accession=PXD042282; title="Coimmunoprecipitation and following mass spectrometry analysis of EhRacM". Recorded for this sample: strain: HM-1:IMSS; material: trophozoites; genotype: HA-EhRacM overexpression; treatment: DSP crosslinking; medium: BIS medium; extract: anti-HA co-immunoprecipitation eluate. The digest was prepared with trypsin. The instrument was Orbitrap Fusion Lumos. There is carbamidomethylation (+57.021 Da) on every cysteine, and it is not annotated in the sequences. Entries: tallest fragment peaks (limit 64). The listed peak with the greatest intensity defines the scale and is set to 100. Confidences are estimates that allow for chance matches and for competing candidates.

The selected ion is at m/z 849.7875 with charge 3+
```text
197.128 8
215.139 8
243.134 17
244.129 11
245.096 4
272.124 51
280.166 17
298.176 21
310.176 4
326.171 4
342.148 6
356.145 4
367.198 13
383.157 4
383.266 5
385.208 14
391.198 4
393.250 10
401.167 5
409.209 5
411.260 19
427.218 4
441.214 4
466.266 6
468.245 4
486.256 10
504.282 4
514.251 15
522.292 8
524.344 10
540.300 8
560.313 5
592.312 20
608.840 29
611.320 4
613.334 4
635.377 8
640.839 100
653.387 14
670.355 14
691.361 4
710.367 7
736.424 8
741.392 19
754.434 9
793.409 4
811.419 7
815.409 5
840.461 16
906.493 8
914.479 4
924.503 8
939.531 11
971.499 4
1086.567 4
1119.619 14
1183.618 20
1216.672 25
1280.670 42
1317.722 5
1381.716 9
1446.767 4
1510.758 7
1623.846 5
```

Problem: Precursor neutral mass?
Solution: It is 2546.341 Da, since (m/z − 1.00728) × 3 gives that value.

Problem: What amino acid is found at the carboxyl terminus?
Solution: Lysine, i.e. K.

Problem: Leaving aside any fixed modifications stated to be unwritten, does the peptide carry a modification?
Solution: Yes, the following: oxidation on M15.

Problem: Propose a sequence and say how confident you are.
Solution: DGVLEPVTIIETPPM(ox)VVAGFVGYK
ID confidence: 99%

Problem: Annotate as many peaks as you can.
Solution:
197.128	PV internal
215.139	TI internal
243.134	LE internal
244.129	a3
245.096	PM(ox) internal
272.124	b3
280.166	PVT-H2O internal
298.176	PVT internal
310.176	y2
326.171	EPV internal
342.148	PPM(ox) internal
367.198	y3
385.208	b4
411.260	PVTI internal
427.218	EPVT internal
441.214	PPM(ox)V internal
466.266	y4
486.256	a5
514.251	b5
524.344	PVTII internal
560.313	y11-CH4SO(2+)
592.312	y11(2+)
608.840	y12-CH4SO(2+)
611.320	PPM(ox)VVA internal
613.334	y5
640.839	y12(2+)
653.387	PVTIIE internal
670.355	y6
691.361	y13(2+)
710.367	b7
741.392	y7
793.409	b8-H2O
811.419	b8
840.461	y8
906.493	b9-H2O
924.503	b9
939.531	y9
1086.567	y10
1119.619	y11-CH4SO
1183.618	y11
1216.672	y12-CH4SO
1280.670	y12
1317.722	y13-CH4SO
1381.716	y13
1446.767	y14-CH4SO
1510.758	y14
1623.846	y15

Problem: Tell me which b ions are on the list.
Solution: b3, b4, b5, b7, b8 and b9.

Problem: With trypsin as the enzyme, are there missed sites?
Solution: None present.

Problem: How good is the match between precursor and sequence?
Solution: Calculated m/z: 849.7853; error: +2.5 ppm.

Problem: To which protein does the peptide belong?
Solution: 60S ribosomal protein L3, putative (EHI_005890, C4LW09), residues 70 to 93 (not unique: other genes encoding it, 1).